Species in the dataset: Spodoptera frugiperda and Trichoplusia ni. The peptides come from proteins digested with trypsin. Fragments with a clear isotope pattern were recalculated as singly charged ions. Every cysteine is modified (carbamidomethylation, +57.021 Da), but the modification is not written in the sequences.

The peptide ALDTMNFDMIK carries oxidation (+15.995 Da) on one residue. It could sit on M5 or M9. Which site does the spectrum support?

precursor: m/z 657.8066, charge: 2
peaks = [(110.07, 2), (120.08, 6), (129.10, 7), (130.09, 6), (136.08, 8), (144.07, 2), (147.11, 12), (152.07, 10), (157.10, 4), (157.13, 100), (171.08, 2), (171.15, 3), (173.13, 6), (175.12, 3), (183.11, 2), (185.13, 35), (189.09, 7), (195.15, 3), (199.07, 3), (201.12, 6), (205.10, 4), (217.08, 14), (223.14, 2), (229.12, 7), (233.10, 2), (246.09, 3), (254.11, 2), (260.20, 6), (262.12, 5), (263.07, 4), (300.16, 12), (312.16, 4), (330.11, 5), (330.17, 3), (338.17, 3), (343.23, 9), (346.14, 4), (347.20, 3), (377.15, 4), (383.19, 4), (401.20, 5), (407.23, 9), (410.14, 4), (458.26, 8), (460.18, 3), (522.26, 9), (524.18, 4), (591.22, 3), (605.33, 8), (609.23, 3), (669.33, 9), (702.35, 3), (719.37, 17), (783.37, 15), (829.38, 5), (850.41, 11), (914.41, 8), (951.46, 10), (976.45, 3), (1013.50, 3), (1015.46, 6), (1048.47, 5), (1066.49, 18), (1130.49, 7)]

Site = M9; peptide = ALDTMNFDM[Oxidation]IK. Localization to M9 is in line with y3 at 407.23, y5 at 669.33 and y6 at 783.37; localization to M5 is not.

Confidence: confident, 99%
Fragment ions:
imm F	120.08
y1-H2O	129.10
y1-NH3	130.09
y1	147.11
a2	157.13
b2	185.13
DT-CO internal	189.09
DT-H2O internal	199.07
LD-CO internal	201.12
TM-CO internal	205.10
DT internal	217.08
LD internal	229.12
TM internal	233.10
MN internal	246.09
y2	260.20
NF internal	262.12
DM[Oxidation] internal	263.07
b3	300.16
LDT-H2O internal	312.16
LDT internal	330.17
y3-CH4SO	343.23
NFD internal	377.15
b4-H2O	383.19
b4	401.20
y3	407.23
FDM[Oxidation] internal	410.14
y4-CH4SO	458.26
y4	522.26
NFDM[Oxidation] internal	524.18
y5-CH4SO	605.33
y5	669.33
y6-CH4SO	719.37
y6	783.37
y7-CH4SO	850.41
y7	914.41
y8-CH4SO	951.46
y8	1015.46
y9-CH4SO	1066.49
y9	1130.49